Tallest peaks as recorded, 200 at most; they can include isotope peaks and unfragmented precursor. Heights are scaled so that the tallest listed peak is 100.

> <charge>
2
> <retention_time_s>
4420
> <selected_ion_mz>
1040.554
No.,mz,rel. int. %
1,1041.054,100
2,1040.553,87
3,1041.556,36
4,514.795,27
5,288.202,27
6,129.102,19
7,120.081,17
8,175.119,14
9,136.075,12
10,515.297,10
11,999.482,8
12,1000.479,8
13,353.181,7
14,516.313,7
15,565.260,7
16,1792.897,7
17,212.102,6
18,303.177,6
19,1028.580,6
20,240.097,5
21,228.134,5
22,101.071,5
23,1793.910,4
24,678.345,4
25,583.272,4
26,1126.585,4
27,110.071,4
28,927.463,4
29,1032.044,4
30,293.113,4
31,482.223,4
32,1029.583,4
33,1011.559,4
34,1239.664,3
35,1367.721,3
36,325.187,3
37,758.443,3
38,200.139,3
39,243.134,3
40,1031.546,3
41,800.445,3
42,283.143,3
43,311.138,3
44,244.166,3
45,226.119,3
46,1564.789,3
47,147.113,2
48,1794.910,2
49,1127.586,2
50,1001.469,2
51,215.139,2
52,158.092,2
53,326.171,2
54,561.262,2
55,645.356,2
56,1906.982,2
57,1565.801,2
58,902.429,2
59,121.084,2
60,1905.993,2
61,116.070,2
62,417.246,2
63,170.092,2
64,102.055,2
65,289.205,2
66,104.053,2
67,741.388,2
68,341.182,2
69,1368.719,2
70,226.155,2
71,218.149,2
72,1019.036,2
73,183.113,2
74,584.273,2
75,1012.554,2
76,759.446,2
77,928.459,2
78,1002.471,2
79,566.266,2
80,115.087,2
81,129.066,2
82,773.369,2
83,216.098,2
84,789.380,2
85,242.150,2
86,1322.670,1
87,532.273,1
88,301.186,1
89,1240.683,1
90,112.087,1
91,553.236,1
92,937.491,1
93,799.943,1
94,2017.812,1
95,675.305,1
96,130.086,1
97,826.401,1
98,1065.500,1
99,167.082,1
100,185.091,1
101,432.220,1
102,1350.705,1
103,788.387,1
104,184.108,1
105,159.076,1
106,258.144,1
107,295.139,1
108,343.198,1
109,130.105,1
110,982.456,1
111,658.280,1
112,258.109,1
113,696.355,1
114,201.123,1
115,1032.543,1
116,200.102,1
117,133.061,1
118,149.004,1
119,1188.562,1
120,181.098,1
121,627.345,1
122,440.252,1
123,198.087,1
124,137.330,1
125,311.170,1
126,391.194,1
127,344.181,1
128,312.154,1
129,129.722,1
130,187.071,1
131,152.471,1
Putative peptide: [Gln->pyro-Glu]-QQLETLQLDGGRLEVELR - very high
Modifications: cyclisation to pyroglutamate on the N-terminus
Chemical formula: C89H150N26O31
Intensity explained: 71%
Cleavages seen: 13 of 17
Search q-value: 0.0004
Measured neutral mass: 2079.093 Da
Fragment ions: Q immonium = 101.07 | E immonium = 102.06 | R-NH3 immonium = 112.09 | y1-NH3 = 158.09 | y1 = 175.12 | a2 = 212.10 | int(TL) = 215.14 | b2 = 240.10 | int(QL) = 242.15 | int(LE) = 243.13 | y2 = 288.20 | y2 13C = 289.21 | a3 = 325.19 | int(LET-H2O) = 326.17 | int(TLQ) = 343.20 | int(LET) = 344.18 | b3 = 353.18 | y3 = 417.25 | b4 = 482.22 | y9 2+ = 514.80 | y9 2+ 13C = 515.30 | y4 = 516.31 | b5-H2O = 565.26 | b5-H2O 13C = 566.27 | b5 = 583.27 | b5 13C = 584.27 | y5-H2O = 627.35 | y5 = 645.36 | b6-H2O = 678.35 | b6 = 696.36 | y6 = 758.44 | y6 13C = 759.45 | y14 2+ = 799.94 | b8 = 937.49 | y9-NH3 = 1011.56 | y9-NH3 13C = 1012.55 | y9 = 1028.58 | y9 13C = 1029.58 | parent-H2O 2+ = 1031.55 | parent-NH3 2+ = 1032.04 | parent-NH3 2+ 13C = 1032.54 | parent 2+ = 1040.55 | parent 2+ 13C = 1041.05 | parent 2+ 13C2 = 1041.56 | y10-NH3 = 1126.59 | y10-NH3 13C = 1127.59 | y11-NH3 = 1239.66 | b12 = 1322.67 | y12-NH3 = 1367.72 | y12-NH3 13C = 1368.72 | b14 = 1564.79 | b14 13C = 1565.80 | b16 = 1792.90 | b16 13C = 1793.91 | b16 13C2 = 1794.91 | b17 = 1905.99 | b17 13C = 1906.98

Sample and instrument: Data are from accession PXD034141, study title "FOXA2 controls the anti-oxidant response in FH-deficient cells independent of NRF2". In terms of species, the sample is from Mus musculus. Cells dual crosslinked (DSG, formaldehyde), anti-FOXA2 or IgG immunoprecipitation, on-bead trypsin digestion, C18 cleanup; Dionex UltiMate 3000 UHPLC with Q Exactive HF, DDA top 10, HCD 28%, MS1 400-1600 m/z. Recorded for this sample: strain: Fh1-/- clone 1 cell line; material: cells; genotype: Fh1 knockout; time: 48 hours culture; extract: RIME immunoprecipitation, on-bead tryptic digest. Protein digestion was performed with trypsin. Which instrument and fragmentation? Q Exactive HF and HCD.